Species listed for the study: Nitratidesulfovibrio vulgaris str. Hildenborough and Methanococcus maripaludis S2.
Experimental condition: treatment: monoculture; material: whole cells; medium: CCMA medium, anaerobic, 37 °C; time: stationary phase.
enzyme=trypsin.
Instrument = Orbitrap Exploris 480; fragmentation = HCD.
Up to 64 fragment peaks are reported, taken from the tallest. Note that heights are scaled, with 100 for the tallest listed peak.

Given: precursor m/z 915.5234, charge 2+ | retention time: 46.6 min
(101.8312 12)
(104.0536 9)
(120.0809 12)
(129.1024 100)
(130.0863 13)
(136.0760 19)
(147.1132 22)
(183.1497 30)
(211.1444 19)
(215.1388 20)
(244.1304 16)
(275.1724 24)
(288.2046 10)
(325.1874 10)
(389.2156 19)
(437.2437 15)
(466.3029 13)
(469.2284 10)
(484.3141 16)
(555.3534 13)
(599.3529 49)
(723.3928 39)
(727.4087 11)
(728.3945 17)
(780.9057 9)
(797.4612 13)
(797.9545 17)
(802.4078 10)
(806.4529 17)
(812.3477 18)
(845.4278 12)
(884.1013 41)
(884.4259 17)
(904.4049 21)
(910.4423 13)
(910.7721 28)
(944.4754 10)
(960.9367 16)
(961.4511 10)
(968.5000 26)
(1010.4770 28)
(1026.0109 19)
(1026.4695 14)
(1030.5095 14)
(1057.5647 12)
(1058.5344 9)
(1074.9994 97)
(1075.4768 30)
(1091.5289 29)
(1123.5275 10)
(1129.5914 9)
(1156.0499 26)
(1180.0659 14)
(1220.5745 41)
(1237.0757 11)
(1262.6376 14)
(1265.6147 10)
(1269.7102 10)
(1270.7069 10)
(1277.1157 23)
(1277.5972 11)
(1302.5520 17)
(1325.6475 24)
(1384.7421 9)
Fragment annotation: [(484.3141, "b4"), (555.3534, "b5 +A"), (1269.7102, "b11"), (1384.7421, "b12 +D"), (806.4529, "b14 2+ +KV"), (466.3029, "b4-H2O"), (797.9545, "b14-NH3 2+"), (215.1388, "a2"), (104.0536, "imm M"), (1270.7069, "b11 isotope")]
Match: EIKLALELDMIDKVIS
ID confidence: 90%
PTMs: none | Elemental formula: C82H144N18O26S | Monoisotopic mass: 1829.0220 Da | Error: +5.6 ppm | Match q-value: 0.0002 | Protein match: 5-formaminoimidazole-4-carboxamide-1-(beta)-D-ribofuranosyl 5'-monophosphate synthetase (purP, Q6LXH8) | Protein's organism: Methanococcus maripaludis | Order taken from the database: E1-L4, L6-I11, K13-V14, I15-S16